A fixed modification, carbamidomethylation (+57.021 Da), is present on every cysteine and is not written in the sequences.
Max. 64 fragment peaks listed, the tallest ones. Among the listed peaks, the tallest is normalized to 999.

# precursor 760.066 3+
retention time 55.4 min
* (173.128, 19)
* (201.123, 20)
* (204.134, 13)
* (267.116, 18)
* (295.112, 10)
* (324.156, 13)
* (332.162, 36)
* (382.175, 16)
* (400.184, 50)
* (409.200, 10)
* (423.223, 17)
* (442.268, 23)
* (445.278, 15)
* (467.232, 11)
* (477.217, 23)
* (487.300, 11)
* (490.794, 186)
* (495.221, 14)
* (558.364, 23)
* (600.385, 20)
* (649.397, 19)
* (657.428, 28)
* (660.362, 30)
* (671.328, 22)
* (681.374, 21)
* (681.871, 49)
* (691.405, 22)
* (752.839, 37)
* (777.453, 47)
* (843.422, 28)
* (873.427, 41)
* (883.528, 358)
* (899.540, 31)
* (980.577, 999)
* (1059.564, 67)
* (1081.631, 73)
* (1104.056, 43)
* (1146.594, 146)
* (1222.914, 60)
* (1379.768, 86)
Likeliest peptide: SIMYIAGYPSNTPPEVLLQGK - 99%
Modifications: none | Matched intensity: 77% | Bonds covered: 11 of 20 | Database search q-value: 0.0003
Ions assigned: 173.128 is a2; 201.123 is b2; 204.134 is y2; 267.116 is MY-CO internal; 295.112 is MY internal; 324.156 is PPE internal; 332.162 is b3; 400.184 is PSNT internal; 423.223 is PPEV internal; 442.268 is y8(2+); 445.278 is y4; 467.232 is a4; 477.217 is b4-H2O; 490.794 is y9(2+); 495.221 is b4; 558.364 is y5; 649.397 is PPEVLL internal; 657.428 is y6; 681.374 is y13-H2O(2+); 681.871 is y13-NH3(2+); 883.528 is y8; 980.577 is y9; 1081.631 is y10; 1379.768 is y13

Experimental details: Proteins were subjected to digestion with trypsin. Acquisition instrument: Q Exactive.